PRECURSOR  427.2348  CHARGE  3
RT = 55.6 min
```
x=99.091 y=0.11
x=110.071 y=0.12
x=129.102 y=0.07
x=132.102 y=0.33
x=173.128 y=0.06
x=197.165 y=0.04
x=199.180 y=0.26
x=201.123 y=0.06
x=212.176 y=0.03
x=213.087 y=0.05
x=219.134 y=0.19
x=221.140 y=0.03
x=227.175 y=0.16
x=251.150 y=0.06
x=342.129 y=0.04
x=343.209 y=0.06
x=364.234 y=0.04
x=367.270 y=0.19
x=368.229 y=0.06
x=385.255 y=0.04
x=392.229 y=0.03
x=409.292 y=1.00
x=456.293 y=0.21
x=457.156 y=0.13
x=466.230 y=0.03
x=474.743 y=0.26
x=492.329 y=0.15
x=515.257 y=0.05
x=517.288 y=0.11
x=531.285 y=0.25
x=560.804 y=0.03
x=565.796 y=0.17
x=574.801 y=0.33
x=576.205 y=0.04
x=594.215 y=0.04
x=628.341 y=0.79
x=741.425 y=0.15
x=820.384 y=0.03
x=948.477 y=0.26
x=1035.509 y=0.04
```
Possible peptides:
- KLIHPDEDISL (0.90)
Mass error: +0.5 ppm | Intensity explained: 39% | Bonds covered: 4 of 10 | Species: Homo sapiens | Measured neutral mass: 1278.683 Da | Residues the ladder does not order: K1-H4, P5-D8
Fragment assignments:
* 110.07 = immonium H
* 132.10 = y1
* 201.12 = y2-H2O
* 219.13 = y2
* 342.13 = int PDE
* 364.23 = int LIH
* 457.16 = int PDED
* 466.23 = b8-NH3++
* 474.74 = b8++
* 492.33 = b4
* 531.29 = b9++
* 565.80 = b10-H2O++
* 574.80 = b10++
* 948.48 = b8

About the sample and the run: The sample is from Homo sapiens. No digest: the peptides were measured without adding a protease. Precursors were fragmented using HCD; instrument: Orbitrap Fusion.